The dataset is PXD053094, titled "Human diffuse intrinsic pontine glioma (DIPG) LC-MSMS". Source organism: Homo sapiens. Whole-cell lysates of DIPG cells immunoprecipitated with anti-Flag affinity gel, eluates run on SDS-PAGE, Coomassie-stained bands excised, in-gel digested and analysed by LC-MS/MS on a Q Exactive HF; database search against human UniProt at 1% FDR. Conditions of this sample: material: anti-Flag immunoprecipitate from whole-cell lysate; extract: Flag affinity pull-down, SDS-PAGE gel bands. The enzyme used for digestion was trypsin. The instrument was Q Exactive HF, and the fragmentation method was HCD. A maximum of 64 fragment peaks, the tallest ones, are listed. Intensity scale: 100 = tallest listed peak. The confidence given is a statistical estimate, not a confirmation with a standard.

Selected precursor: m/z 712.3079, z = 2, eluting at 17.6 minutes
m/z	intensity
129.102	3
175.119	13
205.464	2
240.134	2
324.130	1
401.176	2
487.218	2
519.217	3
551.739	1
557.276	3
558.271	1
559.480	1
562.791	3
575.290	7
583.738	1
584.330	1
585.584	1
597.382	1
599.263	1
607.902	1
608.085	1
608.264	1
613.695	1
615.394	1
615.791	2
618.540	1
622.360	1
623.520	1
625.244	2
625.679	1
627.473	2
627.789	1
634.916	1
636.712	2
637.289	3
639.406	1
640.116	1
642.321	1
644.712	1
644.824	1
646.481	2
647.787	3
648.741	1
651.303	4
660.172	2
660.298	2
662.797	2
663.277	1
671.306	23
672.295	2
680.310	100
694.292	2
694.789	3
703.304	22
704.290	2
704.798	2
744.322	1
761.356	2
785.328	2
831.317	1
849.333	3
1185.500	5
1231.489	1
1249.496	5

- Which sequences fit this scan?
  1. EKEM[Oxidation]EADERDR, probability 99%

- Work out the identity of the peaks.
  {"175.119": "y1", "240.134": "b2-H2O", "401.176": "internal-DER", "487.218": "y8-CH4SO(2+)", "519.217": "y8(2+)", "551.739": "y9-CH4SO(2+)", "557.276": "y4-H2O", "558.271": "y4-NH3", "575.290": "y4", "583.738": "y9(2+)", "599.263": "b5-CH4SO", "615.791": "y10-CH4SO(2+)", "625.244": "b10(2+)", "647.787": "y10(2+)", "663.277": "b5", "672.295": "y5-H2O", "680.310": "parent-CH4SO(2+)", "703.304": "parent-H2O(2+)", "744.322": "y6-NH3", "761.356": "y6", "785.328": "b7-CH4SO", "831.317": "b7-H2O", "849.333": "b7", "1185.500": "b10-CH4SO", "1231.489": "b10-H2O", "1249.496": "b10"}

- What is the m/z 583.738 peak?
  The identity of the m/z 583.738 peak is y9(2+): the last 9 residues (EMEADERDR), charge 2+.

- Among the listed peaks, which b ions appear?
  b5, b7 and b10.